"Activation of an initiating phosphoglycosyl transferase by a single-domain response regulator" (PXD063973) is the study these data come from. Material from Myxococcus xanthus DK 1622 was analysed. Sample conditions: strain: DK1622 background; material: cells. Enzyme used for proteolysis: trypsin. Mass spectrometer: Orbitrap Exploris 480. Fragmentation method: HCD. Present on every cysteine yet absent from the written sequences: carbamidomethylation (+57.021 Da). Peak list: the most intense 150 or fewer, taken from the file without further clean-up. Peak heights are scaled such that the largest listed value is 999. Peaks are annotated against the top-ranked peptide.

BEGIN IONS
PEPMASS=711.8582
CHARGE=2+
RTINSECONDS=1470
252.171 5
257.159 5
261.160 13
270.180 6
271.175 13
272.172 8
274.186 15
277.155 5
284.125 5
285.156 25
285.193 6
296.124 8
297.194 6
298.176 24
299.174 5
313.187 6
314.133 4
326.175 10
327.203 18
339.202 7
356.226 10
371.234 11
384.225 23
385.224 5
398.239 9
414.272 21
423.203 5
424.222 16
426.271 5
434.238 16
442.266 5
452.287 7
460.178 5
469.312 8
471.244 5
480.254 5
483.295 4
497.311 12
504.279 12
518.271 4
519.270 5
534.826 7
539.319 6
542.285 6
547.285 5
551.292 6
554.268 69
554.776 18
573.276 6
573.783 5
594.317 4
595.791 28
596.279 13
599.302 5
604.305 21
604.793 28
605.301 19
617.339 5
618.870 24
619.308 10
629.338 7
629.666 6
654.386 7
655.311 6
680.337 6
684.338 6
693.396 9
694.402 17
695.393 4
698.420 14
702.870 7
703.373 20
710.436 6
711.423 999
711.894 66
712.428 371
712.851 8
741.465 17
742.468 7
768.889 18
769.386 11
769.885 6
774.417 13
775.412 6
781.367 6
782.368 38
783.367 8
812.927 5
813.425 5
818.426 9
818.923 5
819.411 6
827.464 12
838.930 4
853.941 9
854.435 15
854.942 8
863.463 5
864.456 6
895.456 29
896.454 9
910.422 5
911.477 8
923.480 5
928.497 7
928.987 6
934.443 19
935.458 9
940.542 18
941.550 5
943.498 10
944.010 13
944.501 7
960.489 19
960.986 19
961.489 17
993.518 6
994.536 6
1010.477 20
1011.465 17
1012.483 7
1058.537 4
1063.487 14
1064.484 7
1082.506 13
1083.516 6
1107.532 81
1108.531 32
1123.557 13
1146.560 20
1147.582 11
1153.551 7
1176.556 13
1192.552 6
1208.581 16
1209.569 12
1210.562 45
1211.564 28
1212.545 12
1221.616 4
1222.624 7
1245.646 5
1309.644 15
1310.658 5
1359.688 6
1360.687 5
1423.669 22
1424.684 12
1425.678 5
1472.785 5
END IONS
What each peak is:
| m/z | ion |
|---|---|
| 257.159 | y2-NH3 |
| 274.186 | y2 |
| 547.285 | y5 |
| 604.305 | y6 |
| 703.373 | y7 |
| 774.417 | y8 |
| 819.411 | b7 |
| 934.443 | y9 |
| 1063.487 | y10 |
| 1064.484 | y10 iso1 |
| 1176.556 | y11 |
Top candidate: VFLECAVGSADVR (very likely)
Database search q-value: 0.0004
Organism: Myxococcus xanthus
Neutral mass: 1421.702 Da
Looks chimeric with: LVGGVAVINVGAATETEM[Oxidation]KEK [z=3] - b3 270.180, b4 327.203, b5 426.271, b6 497.311, y7 910.422, y8 1011.465, y9 1082.506, y11 1210.562, y13 1423.669